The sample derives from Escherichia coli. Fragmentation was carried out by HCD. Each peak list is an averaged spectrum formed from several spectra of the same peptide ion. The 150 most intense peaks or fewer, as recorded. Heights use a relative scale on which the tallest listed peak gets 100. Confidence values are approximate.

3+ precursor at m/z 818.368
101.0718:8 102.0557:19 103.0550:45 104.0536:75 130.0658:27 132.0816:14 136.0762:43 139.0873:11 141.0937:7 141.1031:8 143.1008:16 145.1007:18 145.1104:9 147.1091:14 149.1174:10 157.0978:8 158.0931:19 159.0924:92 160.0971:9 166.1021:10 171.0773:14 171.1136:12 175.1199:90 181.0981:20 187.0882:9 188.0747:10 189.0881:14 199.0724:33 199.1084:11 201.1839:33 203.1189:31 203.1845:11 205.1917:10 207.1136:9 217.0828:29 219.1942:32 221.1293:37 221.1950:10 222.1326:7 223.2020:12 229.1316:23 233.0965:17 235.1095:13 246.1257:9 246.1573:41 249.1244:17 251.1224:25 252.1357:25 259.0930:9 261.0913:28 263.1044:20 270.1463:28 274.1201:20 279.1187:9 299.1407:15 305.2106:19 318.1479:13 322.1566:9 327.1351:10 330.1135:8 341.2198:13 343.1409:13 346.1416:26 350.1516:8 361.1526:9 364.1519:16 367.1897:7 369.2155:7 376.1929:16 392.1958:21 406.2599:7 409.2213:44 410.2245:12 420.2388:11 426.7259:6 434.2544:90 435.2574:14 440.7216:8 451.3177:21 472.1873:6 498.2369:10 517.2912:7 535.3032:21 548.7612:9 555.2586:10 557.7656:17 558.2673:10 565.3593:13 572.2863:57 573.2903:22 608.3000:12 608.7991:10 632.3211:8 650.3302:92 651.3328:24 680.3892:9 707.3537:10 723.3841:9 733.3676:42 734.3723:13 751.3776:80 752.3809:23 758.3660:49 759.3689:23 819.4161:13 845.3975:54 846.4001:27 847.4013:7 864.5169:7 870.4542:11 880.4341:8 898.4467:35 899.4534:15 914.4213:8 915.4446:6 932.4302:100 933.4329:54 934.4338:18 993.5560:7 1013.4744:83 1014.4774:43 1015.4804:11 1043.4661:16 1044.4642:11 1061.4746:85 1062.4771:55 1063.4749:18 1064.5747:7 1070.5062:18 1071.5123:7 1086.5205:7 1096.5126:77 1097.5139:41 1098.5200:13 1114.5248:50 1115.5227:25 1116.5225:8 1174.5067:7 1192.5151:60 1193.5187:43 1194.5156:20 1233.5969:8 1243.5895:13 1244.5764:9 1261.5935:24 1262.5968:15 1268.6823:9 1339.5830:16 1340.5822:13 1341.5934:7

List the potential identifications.
[iTRAQ8plex]-ETDTFDTFMESSWYYAR
Estimated confidence: 0.99
Competing matches: none found

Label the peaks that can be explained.
102.0557 (imm. E), 104.0536 (imm. M), 136.0762 (imm. Y), 158.0931 (y1-NH3), 159.0924 (imm. W), 160.0971 (imm. W M+1), 175.1199 (y1), 189.0881 (internal TD-CO), 199.0724 (internal TD-H2O), 207.1136 (internal YA-CO), 217.0828 (internal TD), 221.1293 (internal TF-CO), 222.1326 (internal TF-CO M+1), 229.1316 (y2-NH3), 233.0965 (internal ME-CO), 235.1095 (internal YA), 246.1257 (internal SW-CO), 246.1573 (y2), 249.1244 (internal TF), 251.1224 (internal FM-CO), 261.0913 (internal ME), 263.1044 (internal FD), 274.1201 (internal SW), 279.1187 (internal FM), 299.1407 (internal YY-CO), 305.2106 (intact tag), 322.1566 (internal WY-CO), 327.1351 (internal YY), 343.1409 (internal SSW-H2O), 346.1416 (internal DTF-H2O), 350.1516 (internal WY), 361.1526 (internal SSW), 364.1519 (internal DTF), 392.1958 (y3-NH3), 406.2599 (a1), 409.2213 (y3), 410.2245 (y3 M+1), 434.2544 (b1), 435.2574 (b1 M+1), 517.2912 (b2-H2O), 535.3032 (b2), 555.2586 (y4-NH3), 572.2863 (y4), 573.2903 (y4 M+1), 632.3211 (b3-H2O), 650.3302 (b3), 651.3328 (b3 M+1), 723.3841 (a4), 733.3676 (b4-H2O), 734.3723 (b4-H2O M+1), 751.3776 (b4), 752.3809 (b4 M+1), 758.3660 (y5), 759.3689 (y5 M+1), 845.3975 (y6), 846.4001 (y6 M+1), 847.4013 (y6 M+2), 870.4542 (a5), 880.4341 (b5-H2O), 898.4467 (b5), 899.4534 (b5 M+1), 914.4213 (y7-H2O), 932.4302 (y7), 933.4329 (y7 M+1), 934.4338 (y7 M+2), 1013.4744 (b6), 1014.4774 (b6 M+1), 1015.4804 (b6 M+2), 1043.4661 (y8-H2O), 1044.4642 (y8-H2O M+1), 1061.4746 (y8), 1062.4771 (y8 M+1), 1063.4749 (y8 M+2), 1086.5205 (a7), 1096.5126 (b7-H2O), 1097.5139 (b7-H2O M+1), 1098.5200 (b7-H2O M+2), 1114.5248 (b7), 1115.5227 (b7 M+1), 1116.5225 (b7 M+2), 1174.5067 (y9-H2O), 1192.5151 (y9), 1193.5187 (y9 M+1), 1194.5156 (y9 M+2), 1233.5969 (a8), 1243.5895 (b8-H2O), 1244.5764 (b8-H2O M+1), 1261.5935 (b8), 1262.5968 (b8 M+1), 1339.5830 (y10), 1340.5822 (y10 M+1), 1341.5934 (y10 M+2)

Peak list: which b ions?
b1, b2, b3, b4, b5, b6, b7 and b8.